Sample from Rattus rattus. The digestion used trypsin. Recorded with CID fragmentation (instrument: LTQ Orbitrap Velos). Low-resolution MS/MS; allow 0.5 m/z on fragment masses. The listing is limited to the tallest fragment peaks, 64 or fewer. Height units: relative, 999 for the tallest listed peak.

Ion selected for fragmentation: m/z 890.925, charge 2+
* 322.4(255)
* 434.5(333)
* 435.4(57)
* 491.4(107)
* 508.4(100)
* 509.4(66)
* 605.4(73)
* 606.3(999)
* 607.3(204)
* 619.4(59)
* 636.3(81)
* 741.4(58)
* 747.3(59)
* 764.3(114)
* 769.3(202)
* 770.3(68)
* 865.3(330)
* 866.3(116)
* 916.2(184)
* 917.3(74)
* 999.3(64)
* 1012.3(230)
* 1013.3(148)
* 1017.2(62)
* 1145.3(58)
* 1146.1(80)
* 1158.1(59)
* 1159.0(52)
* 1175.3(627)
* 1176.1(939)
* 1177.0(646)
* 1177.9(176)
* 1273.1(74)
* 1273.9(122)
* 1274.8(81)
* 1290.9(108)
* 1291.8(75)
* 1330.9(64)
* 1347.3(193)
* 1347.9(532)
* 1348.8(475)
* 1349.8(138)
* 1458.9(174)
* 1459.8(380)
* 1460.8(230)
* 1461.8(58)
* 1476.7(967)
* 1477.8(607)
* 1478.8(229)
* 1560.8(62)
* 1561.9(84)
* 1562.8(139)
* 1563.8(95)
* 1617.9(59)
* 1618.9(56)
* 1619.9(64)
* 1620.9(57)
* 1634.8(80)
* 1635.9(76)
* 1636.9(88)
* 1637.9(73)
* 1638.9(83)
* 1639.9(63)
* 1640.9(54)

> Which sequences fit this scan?
[+304.2054]-EGDYFTQQGEFR
P(correct): 99%
Could also be: n/a

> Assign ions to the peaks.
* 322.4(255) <y2>
* 434.5(333) <b1>
* 435.4(57) <b1 M+1>
* 491.4(107) <b2>
* 508.4(100) <y4>
* 509.4(66) <?>
* 605.4(73) <?>
* 606.3(999) <b3>
* 607.3(204) <b3 M+1>
* 619.4(59) <y5-NH3>
* 636.3(81) <y5>
* 741.4(58) <a4>
* 747.3(59) <y6-NH3>
* 764.3(114) <y6>
* 769.3(202) <b4>
* 770.3(68) <b4 M+1>
* 865.3(330) <y7>
* 866.3(116) <y7 M+1>
* 916.2(184) <b5>
* 917.3(74) <b5 M+1>
* 999.3(64) <b6-H2O>
* 1012.3(230) <y8>
* 1013.3(148) <y8 M+1>
* 1017.2(62) <?>
* 1145.3(58) <b7>
* 1146.1(80) <?>
* 1158.1(59) <?>
* 1159.0(52) <?>
* 1175.3(627) <y9>
* 1176.1(939) <?>
* 1177.0(646) <?>
* 1177.9(176) <?>
* 1273.1(74) <?>
* 1273.9(122) <?>
* 1274.8(81) <?>
* 1290.9(108) <?>
* 1291.8(75) <?>
* 1330.9(64) <?>
* 1347.3(193) <?>
* 1347.9(532) <y11>
* 1348.8(475) <y11 M+1>
* 1349.8(138) <?>
* 1458.9(174) <?>
* 1459.8(380) <b10>
* 1460.8(230) <b10 M+1>
* 1461.8(58) <?>
* 1476.7(967) <?>
* 1477.8(607) <?>
* 1478.8(229) <?>
* 1560.8(62) <?>
* 1561.9(84) <?>
* 1562.8(139) <?>
* 1563.8(95) <?>
* 1617.9(59) <?>
* 1618.9(56) <?>
* 1619.9(64) <?>
* 1620.9(57) <?>
* 1634.8(80) <?>
* 1635.9(76) <?>
* 1636.9(88) <?>
* 1637.9(73) <?>
* 1638.9(83) <?>
* 1639.9(63) <?>
* 1640.9(54) <?>

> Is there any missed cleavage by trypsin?
Missed cleavages: none.

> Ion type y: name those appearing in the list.
y2, y4, y5, y6, y7, y8, y9 and y11.